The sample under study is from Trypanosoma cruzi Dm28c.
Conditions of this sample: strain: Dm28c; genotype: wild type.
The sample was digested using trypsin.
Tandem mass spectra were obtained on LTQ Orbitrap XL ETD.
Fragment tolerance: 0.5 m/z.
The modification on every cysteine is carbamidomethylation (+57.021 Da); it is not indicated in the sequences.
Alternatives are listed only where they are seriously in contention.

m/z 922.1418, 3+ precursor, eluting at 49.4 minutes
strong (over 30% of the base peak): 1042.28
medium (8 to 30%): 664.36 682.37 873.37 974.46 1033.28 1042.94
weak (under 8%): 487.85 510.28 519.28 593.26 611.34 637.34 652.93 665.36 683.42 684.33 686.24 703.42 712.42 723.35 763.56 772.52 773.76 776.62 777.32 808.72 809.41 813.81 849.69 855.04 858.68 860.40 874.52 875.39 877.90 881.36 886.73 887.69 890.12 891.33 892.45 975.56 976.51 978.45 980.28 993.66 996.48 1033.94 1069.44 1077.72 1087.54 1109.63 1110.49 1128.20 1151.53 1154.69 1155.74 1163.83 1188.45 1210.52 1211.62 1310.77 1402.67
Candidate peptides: {"GAAPAAATAPPTATNVGGNSLTPATDITGAK": "90%"}
PTMs: none
Molecular formula: C117H194N34O43
Calculated mass: 2763.4039 Da
Error: -0.1 ppm
Backbone bonds with an ion: 8 of 30
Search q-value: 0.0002
Source protein: Poly [ADP-ribose] polymerase (TCDM_07478, V5BIU4)
Protein's organism: Trypanosoma cruzi
Observed mass: 2763.404 Da
Order not shown by the fragments: G1-A6, P10-V16, G17-S20, P23-K31
Marked peaks: 1042.28 y22++, 873.37 y9, 682.37 b9, 664.36 b9-H2O, 1033.28 y22-H2O++, 974.46 y10, 1077.72 y23++, 874.52 y9 isotope, 683.42 b9 isotope, 975.56 y10 isotope, 665.36 b9-H2O isotope, 1163.83 y25++, 1128.20 y24++, 1087.54 y11, 510.28 b7, 611.34 b8, 593.26 b8-H2O, 1402.67 y15